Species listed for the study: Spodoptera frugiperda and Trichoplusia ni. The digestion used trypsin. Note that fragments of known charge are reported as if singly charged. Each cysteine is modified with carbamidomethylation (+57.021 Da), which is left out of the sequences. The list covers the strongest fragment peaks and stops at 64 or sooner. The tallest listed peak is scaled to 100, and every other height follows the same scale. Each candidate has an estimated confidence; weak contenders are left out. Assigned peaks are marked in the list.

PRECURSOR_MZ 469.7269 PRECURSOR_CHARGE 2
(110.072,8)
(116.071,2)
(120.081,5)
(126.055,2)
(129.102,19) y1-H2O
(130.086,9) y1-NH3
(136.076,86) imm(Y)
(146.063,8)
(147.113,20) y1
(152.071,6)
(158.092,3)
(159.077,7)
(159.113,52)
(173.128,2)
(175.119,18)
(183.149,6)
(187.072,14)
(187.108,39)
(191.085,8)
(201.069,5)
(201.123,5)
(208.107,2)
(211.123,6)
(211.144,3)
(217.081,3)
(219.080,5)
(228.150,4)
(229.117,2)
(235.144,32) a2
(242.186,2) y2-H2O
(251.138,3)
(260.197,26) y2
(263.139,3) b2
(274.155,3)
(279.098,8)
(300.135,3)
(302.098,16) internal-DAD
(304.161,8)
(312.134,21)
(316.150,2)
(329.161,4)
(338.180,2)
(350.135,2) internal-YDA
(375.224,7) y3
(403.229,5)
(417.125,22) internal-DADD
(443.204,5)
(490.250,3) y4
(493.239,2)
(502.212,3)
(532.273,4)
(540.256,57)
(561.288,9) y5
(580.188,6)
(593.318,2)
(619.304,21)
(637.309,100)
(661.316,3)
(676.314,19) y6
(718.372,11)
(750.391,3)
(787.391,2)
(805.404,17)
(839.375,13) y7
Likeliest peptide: VYDADDIK
Probability correct: 99%
Mods: none
Theoretical neutral mass: 937.4393 Da
Precursor error: -0.0 ppm
Intensity explained: 36%
Cleavages seen: 7 of 7
Stretches of unproven order: none